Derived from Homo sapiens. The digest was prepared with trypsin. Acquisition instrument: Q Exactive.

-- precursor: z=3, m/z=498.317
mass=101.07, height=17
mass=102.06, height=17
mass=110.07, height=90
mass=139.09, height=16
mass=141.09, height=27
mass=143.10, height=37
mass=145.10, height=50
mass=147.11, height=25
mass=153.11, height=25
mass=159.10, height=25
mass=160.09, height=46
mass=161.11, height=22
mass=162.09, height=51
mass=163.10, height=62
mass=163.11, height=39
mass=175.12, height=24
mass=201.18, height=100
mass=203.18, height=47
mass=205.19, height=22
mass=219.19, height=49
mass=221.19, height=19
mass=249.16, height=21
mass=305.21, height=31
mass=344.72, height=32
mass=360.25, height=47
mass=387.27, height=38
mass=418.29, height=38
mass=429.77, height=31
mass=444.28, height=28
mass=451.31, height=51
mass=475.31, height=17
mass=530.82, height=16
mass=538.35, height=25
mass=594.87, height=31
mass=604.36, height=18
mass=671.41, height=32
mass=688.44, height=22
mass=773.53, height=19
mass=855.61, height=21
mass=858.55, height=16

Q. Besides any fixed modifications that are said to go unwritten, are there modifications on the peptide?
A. The answer is yes: an iTRAQ 8-plex tag on the N-terminus and an iTRAQ 8-plex tag on K8.

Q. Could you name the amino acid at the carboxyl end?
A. Residue: lysine (K).

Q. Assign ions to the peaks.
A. 451.31 y1, 538.35 y2, 688.44 b3, 344.72 b3^2+, 858.55 b5, 429.77 b5^2+, 671.41 b3-NH3

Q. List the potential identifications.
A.
#1 (itraq8)-RLNIGPSK(itraq8)	0.99